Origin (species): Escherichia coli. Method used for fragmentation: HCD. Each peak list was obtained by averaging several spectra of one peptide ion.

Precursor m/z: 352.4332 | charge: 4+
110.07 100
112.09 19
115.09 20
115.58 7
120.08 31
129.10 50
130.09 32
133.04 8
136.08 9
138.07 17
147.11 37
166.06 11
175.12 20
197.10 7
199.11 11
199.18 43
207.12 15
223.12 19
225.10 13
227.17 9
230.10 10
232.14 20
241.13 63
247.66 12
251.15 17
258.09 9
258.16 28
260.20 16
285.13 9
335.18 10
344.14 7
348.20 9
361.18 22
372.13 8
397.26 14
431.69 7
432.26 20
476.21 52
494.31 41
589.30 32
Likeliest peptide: TRPC(cam)NFHPHLK [confident]
Formula: C62H95N21O15S | Bond coverage: 5 of 10 | Order not shown by the fragments: T1-R2, P3-H7
Peak identities:
110.07 100 imm(H)
112.09 19 imm(R-NH3)
115.09 20 unassigned
115.58 7 unassigned
120.08 31 imm(F)
129.10 50 y1-H2O
130.09 32 y1-NH3
133.04 8 imm(C(cam))
136.08 9 unassigned
138.07 17 unassigned
147.11 37 y1
166.06 11 unassigned
175.12 20 unassigned
197.10 7 unassigned
199.11 11 unassigned
199.18 43 unassigned
207.12 15 unassigned
223.12 19 unassigned
225.10 13 unassigned
227.17 9 unassigned
230.10 10 internal PC(cam)-CO
232.14 20 unassigned
241.13 63 b2-NH3
247.66 12 y4++
251.15 17 internal HL
258.09 9 internal PC(cam)
258.16 28 b2
260.20 16 y2
285.13 9 internal FH
335.18 10 unassigned
344.14 7 unassigned
348.20 9 internal PHL
361.18 22 unassigned
372.13 8 internal PC(cam)N
397.26 14 y3
431.69 7 unassigned
432.26 20 unassigned
476.21 52 unassigned
494.31 41 y4
589.30 32 unassigned